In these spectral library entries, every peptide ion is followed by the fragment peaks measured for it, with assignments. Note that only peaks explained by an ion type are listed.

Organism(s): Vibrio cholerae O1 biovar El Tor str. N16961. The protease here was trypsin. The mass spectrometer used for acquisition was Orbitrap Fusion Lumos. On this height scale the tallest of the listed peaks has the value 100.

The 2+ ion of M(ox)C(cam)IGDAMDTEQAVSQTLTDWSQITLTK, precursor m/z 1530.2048
248.160 / 26 <y2>
308.073 / 75 <b2>
421.158 / 73 <b3>
462.295 / 100 <y4>
575.379 / 63 <y5>
593.206 / 30 <b5>
703.435 / 30 <y6>
790.467 / 65 <y7>
976.546 / 63 <y8>
1091.580 / 37 <y9>
1192.623 / 57 <y10>
1406.749 / 42 <y12>
1621.845 / 60 <y14>
Conf.: 99%

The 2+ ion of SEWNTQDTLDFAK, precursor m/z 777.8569
120.081 / 9 <immonium F>
129.103 / 12 <y1-18>
130.087 / 7 <y1-17>
147.113 / 14 <y1>
159.092 / 100 <immonium W>
189.087 / 23 <a2>
217.082 / 18 <b2>
218.150 / 16 <y2>
301.128 / 12 <internal WN>
365.219 / 22 <y3>
480.248 / 21 <y4>
593.335 / 13 <y5>
694.378 / 18 <y6>
809.404 / 26 <y7>
920.435 / 14 <y8-17>
937.463 / 15 <y8>
1038.512 / 31 <y9>
1134.542 / 8 <y10-18>
1135.531 / 17 <y10-17>
1152.556 / 27 <y10>
1338.635 / 7 <y11>
Conf.: 99%

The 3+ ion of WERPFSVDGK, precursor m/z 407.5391
120.081 / 25 <immonium F>
129.103 / 76 <y1-18>
130.087 / 32 <y1-17>
147.113 / 41 <y1>
159.092 / 70 <immonium W>
186.124 / 16 <y2-18>
204.134 / 100 <y2>
301.151 / 14 <y3-18>
319.161 / 64 <y3>
401.864 / 11 <prec-17(3+)>
453.246 / 12 <y8(2+)>
508.762 / 25 <y9-18(2+)>
517.767 / 48 <y9(2+)>
786.357 / 14 <b6-17>
Conf.: 99%

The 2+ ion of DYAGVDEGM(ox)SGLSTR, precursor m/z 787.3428
136.076 / 11 <immonium Y>
175.119 / 13 <y1>
228.134 / 6 <internal AGV>
245.076 / 6 <internal DE>
251.103 / 100 <a2>
272.125 / 7 <internal GVD>
276.167 / 9 <y2>
279.098 / 55 <b2>
343.162 / 13 <internal AGVD>
350.135 / 27 <b3>
363.199 / 24 <y3>
407.156 / 38 <b4>
476.287 / 5 <y4>
533.303 / 14 <y5>
620.337 / 25 <y6>
760.395 / 32 <y8-64>
767.371 / 7 <y7>
824.395 / 36 <y8>
889.438 / 28 <y9-64>
935.425 / 5 <y9-18>
953.436 / 24 <y9>
1004.465 / 79 <y10-64>
1050.453 / 6 <y10-18>
1068.463 / 71 <y10>
1103.534 / 11 <y11-64>
1160.553 / 40 <y12-64>
1167.528 / 9 <y11>
1224.554 / 27 <y12>
1231.592 / 13 <y13-64>
1295.592 / 10 <y13>
Conf.: 99%